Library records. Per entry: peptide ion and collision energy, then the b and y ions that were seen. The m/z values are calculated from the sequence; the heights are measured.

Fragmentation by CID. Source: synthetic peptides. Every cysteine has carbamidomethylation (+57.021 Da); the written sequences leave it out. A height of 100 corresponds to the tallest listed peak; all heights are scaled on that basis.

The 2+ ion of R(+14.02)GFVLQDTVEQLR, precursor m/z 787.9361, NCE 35
288.203 | 2 <y2+>
375.214 | 1 <b3+>
415.730 | 1 <b7++>
416.262 | 16 <y3+>
466.253 | 2 <b8++>
474.282 | 4 <b4+>
545.304 | 4 <y4+>
580.309 | 1 <b10++>
587.366 | 6 <b5+>
644.373 | 4 <y5+>
700.880 | 1 <b12++>
702.878 | 2 <y12++>
715.425 | 9 <b6+>
745.420 | 100 <y6+>
830.452 | 85 <b7+>
860.447 | 10 <y7+>
931.500 | 8 <b8+>
988.506 | 8 <y8+>
1030.568 | 14 <b9+>
1101.590 | 10 <y9+>
1159.611 | 27 <b10+>
1200.658 | 4 <y10+>
1287.669 | 9 <b11+>
1347.727 | 6 <y11+>
1400.753 | 10 <b12+>
1404.748 | 10 <y12+>

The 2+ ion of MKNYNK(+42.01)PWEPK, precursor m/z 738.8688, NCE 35
244.166 | 30 <y2+>
260.143 | 9 <b2+>
373.208 | 3 <y3+>
374.186 | 9 <b3+>
411.202 | 1 <b6++>
413.727 | 8 <y6++>
459.729 | 2 <b7++>
470.748 | 18 <y7++>
537.249 | 7 <b4+>
552.768 | 2 <b8++>
559.287 | 4 <y4+>
609.301 | 7 <y9++>
617.290 | 8 <b9++>
651.292 | 7 <b5+>
656.340 | 85 <y5+>
665.816 | 8 <b10++>
673.349 | 25 <y10++>
821.397 | 48 <b6+>
826.446 | 27 <y6+>
918.450 | 3 <b7+>
940.489 | 35 <y7+>
1103.552 | 37 <y8+>
1104.530 | 19 <b8+>
1217.595 | 92 <y9+>
1233.572 | 100 <b9+>
1330.625 | 3 <b10+>
1345.690 | 1 <y10+>

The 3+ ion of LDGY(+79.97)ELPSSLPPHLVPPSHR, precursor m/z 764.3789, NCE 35
229.118 | 1 <b2+>
286.140 | 1 <b3+>
297.161 | 1 <y5++>
399.210 | 2 <y3+>
471.767 | 11 <y8++>
496.263 | 2 <y4+>
520.293 | 3 <y9++>
529.169 | 6 <b4+>
568.820 | 100 <y10++>
593.315 | 63 <y5+>
625.362 | 11 <y11++>
658.212 | 12 <b5+>
668.878 | 4 <y12++>
692.384 | 13 <y6+>
712.394 | 11 <y13++>
743.834 | 10 <b13++>
771.296 | 4 <b6+>
800.376 | 3 <b14++>
805.468 | 5 <y7+>
817.462 | 20 <y15++>
849.911 | 6 <b15++>
868.349 | 3 <b7+>
881.984 | 16 <y16++>
898.437 | 1 <b16++>
942.527 | 3 <y8+>
946.963 | 1 <b17++>
955.381 | 2 <b8+>
1003.498 | 6 <y17++>
1032.009 | 13 <y18++>
1039.580 | 5 <y9+>
1042.413 | 3 <b9+>
1059.009 | 1 <b19++>
1089.523 | 6 <y19++>
1136.632 | 12 <y10+>
1155.497 | 14 <b10+>

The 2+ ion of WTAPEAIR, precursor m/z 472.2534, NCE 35
175.119 | 6 <y1+>
244.645 | 11 <y4++>
288.134 | 37 <b2+>
293.171 | 12 <y5++>
359.171 | 11 <b3+>
488.283 | 2 <y4+>
585.267 | 65 <b5+>
656.304 | 100 <b6+>
757.420 | 11 <y7+>
769.388 | 1 <b7+>

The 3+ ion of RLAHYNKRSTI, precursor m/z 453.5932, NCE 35
135.600 | 15 <b2++>
233.150 | 5 <y2+>
239.648 | 17 <b4++>
302.692 | 7 <y5++>
321.180 | 8 <b5++>
341.230 | 27 <b3+>
359.714 | 14 <y6++>
378.201 | 24 <b6++>
441.246 | 71 <y7++>
442.248 | 81 <b7++>
476.283 | 17 <y4+>
478.288 | 100 <b4+>
509.775 | 8 <y8++>
520.299 | 3 <b8++>
545.294 | 10 <y9++>
563.815 | 3 <b9++>
604.378 | 27 <y5+>
614.339 | 10 <b10++>
641.352 | 12 <b5+>
718.421 | 36 <y6+>
755.395 | 3 <b6+>
881.484 | 5 <y7+>

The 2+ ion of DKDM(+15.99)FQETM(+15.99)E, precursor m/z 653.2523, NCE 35
244.129 | 5 <b2+>
295.096 | 34 <y2+>
359.156 | 4 <b3+>
391.163 | 3 <b6++>
396.144 | 67 <y3+>
506.192 | 39 <b4+>
525.186 | 43 <y4+>
579.726 | 58 <b9++>
595.739 | 2 <y9++>
781.319 | 95 <b6+>
800.313 | 34 <y6+>
910.361 | 100 <b7+>
947.349 | 5 <y7+>
1011.409 | 58 <b8+>
1062.375 | 34 <y8+>
1158.444 | 18 <b9+>

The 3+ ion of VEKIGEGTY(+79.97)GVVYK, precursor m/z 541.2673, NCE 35
229.118 | 9 <b2+>
310.176 | 4 <y2+>
357.213 | 1 <b3+>
407.719 | 1 <b8++>
409.245 | 3 <y3+>
455.210 | 6 <y7++>
470.297 | 3 <b4+>
483.720 | 10 <y8++>
508.313 | 2 <y4+>
527.319 | 2 <b5+>
529.234 | 12 <b9++>
565.334 | 5 <y5+>
576.752 | 3 <y10++>
633.294 | 9 <y11++>
656.361 | 4 <b6+>
697.342 | 100 <y12++>
713.383 | 2 <b7+>
761.863 | 31 <y13++>
808.364 | 5 <y6+>
909.412 | 1 <y7+>
966.433 | 2 <y8+>

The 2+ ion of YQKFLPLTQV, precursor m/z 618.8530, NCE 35
246.145 | 3 <y2+>
292.129 | 12 <b2+>
347.193 | 6 <y3+>
389.218 | 5 <b6++>
420.224 | 4 <b3+>
460.277 | 1 <y4+>
496.284 | 3 <b8++>
537.321 | 4 <y9++>
557.329 | 100 <y5+>
560.313 | 17 <b9++>
567.293 | 6 <b4+>
670.413 | 6 <y6+>
680.377 | 92 <b5+>
777.429 | 2 <b6+>
817.482 | 5 <y7+>
890.513 | 12 <b7+>
945.577 | 18 <y8+>
991.561 | 12 <b8+>

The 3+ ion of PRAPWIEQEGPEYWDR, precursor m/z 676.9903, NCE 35
211.629 | 1 <b4++>
254.161 | 6 <b2+>
290.146 | 8 <y2+>
304.669 | 3 <b5++>
325.198 | 5 <b3+>
361.211 | 7 <b6++>
384.669 | 2 <y5++>
422.251 | 3 <b4+>
425.732 | 23 <b7++>
433.196 | 43 <y6++>
461.706 | 27 <y7++>
476.225 | 44 <y3+>
489.761 | 31 <b8++>
526.228 | 9 <y8++>
554.283 | 67 <b9++>
582.793 | 56 <b10++>
590.257 | 19 <y9++>
608.330 | 36 <b5+>
631.320 | 10 <b11++>
639.289 | 39 <y4+>
654.778 | 42 <y10++>
695.841 | 18 <b12++>
711.320 | 15 <y11++>
721.414 | 59 <b6+>
768.331 | 17 <y5+>
777.373 | 15 <b13++>
804.360 | 6 <y12++>
850.457 | 40 <b7+>
852.886 | 12 <y13++>
865.384 | 72 <y6+>
870.412 | 16 <b14++>
888.405 | 12 <y14++>
922.405 | 100 <y7+>
927.926 | 19 <b15++>
966.455 | 2 <y15++>
978.516 | 16 <b8+>
1051.448 | 32 <y8+>
1107.558 | 19 <b9+>
1164.580 | 16 <b10+>
1179.506 | 16 <y9+>
1308.549 | 6 <y10+>

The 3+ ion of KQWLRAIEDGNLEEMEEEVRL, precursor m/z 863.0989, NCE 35
257.161 | 1 <b2+>
288.203 | 13 <y2+>
356.716 | 1 <b5++>
387.271 | 25 <y3+>
387.703 | 6 <y6++>
392.235 | 1 <b6++>
448.777 | 7 <b7++>
513.298 | 13 <b8++>
516.314 | 22 <y4+>
517.745 | 9 <y8++>
556.324 | 4 <b4+>
570.812 | 75 <b9++>
582.266 | 3 <y9++>
599.322 | 7 <b10++>
638.808 | 6 <y10++>
645.357 | 43 <y5+>
656.344 | 49 <b11++>
695.830 | 9 <y11++>
712.886 | 87 <b12++>
724.340 | 6 <y12++>
774.399 | 70 <y6+>
777.407 | 90 <b13++>
781.854 | 3 <y13++>
783.462 | 10 <b6+>
841.928 | 76 <b14++>
846.375 | 10 <y14++>
896.547 | 12 <b7+>
905.440 | 58 <y7+>
907.449 | 52 <b15++>
938.436 | 3 <y16++>
971.970 | 43 <b16++>
1016.486 | 24 <y17++>
1025.589 | 12 <b8+>
1034.482 | 85 <y8+>
1036.491 | 37 <b17++>
1073.028 | 7 <y18++>
1101.013 | 55 <b18++>
1140.616 | 10 <b9+>
1150.547 | 45 <b19++>
1163.525 | 76 <y9+>
1166.068 | 51 <y19++>
1197.637 | 6 <b10+>
1228.597 | 3 <b20++>
1230.097 | 100 <y20++>
1276.609 | 15 <y10+>
1311.680 | 12 <b11+>
1390.652 | 3 <y11+>
1424.765 | 4 <b12+>
1447.673 | 30 <y12+>
1553.807 | 1 <b13+>
1562.700 | 4 <y13+>
1691.743 | 3 <y14+>

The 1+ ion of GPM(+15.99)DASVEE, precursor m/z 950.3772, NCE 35
302.117 | 2 <b3+>
417.144 | 27 <b4+>
488.181 | 35 <b5+>
534.241 | 2 <y5+>
575.213 | 29 <b6+>
649.268 | 3 <y6+>
674.281 | 100 <b7+>
796.303 | 8 <y7+>
803.324 | 80 <b8+>

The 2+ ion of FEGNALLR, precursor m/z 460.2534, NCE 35
175.119 | 11 <y1+>
277.118 | 44 <b2+>
288.203 | 10 <y2+>
293.687 | 1 <y5++>
334.140 | 4 <b3+>
386.719 | 3 <y7++>
401.287 | 15 <y3+>
448.183 | 15 <b4+>
472.324 | 9 <y4+>
519.220 | 4 <b5+>
586.367 | 7 <y5+>
632.304 | 3 <b6+>
643.389 | 100 <y6+>
745.388 | 2 <b7+>
772.431 | 7 <y7+>